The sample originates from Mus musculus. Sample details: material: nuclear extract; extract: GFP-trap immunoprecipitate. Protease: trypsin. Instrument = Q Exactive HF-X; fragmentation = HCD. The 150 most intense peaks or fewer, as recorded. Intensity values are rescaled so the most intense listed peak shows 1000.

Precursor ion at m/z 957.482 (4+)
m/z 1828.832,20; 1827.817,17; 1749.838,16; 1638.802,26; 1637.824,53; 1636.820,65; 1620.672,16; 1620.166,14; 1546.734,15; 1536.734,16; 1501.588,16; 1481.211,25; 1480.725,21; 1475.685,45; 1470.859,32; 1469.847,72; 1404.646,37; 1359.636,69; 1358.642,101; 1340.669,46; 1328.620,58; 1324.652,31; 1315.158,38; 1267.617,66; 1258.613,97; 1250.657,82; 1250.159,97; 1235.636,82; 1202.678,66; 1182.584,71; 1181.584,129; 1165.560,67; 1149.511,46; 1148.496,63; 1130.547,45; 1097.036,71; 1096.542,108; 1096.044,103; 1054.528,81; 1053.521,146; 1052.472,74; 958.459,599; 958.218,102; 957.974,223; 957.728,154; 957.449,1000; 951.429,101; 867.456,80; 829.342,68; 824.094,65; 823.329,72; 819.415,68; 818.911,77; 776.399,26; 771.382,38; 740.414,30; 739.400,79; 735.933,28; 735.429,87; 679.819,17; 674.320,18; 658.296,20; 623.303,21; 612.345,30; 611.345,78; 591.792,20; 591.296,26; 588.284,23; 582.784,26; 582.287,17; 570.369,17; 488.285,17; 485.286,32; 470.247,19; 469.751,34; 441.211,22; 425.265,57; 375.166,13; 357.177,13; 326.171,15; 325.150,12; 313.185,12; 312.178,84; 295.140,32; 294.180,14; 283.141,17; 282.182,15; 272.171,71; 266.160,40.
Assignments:
312.178 → y2
425.265 → y3
611.345 → y4
739.400 → y5
867.456 → y6
469.751 → y7++
1053.521 → y8
1181.584 → y9
591.296 → y9++
1636.820 → y14
818.911 → y14++
823.329 → b8
1148.496 → b11
1358.642 → b13
679.819 → b13++
1096.044 → b21++
1480.725 → b29++
582.287 → y9-H2O++
582.784 → y9-NH3++
1258.613 → b25-NH3++
1315.158 → b26-NH3++
1749.838 → b33-NH3++
326.171 → internal PVE
357.177 → internal IQD
591.792 → y9++ 13C
612.345 → y4 13C
819.415 → y14++ 13C
1054.528 → y8 13C
1096.542 → b21++ 13C
1097.036 → b21++ 13C2
1182.584 → y9 13C
1359.636 → b13 13C
1637.824 → y14 13C
What it could be:
1. EGNSSPNHPVEPLPLGSDHLLPSASIQDAQQWLHR - 0.90
Intensity explained: 33%
Cleavages seen: 12 of 34
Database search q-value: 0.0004
Protein match: Transcription factor CP2-like protein 1 (Tfcp2l1, Q3UNW5)
Protein positions: 286-320
Observed mass: 3825.899 Da
Stretches of unproven order: E1-H8, P9-E11, P12-L13, P14-L21, P22-I26, H34-R35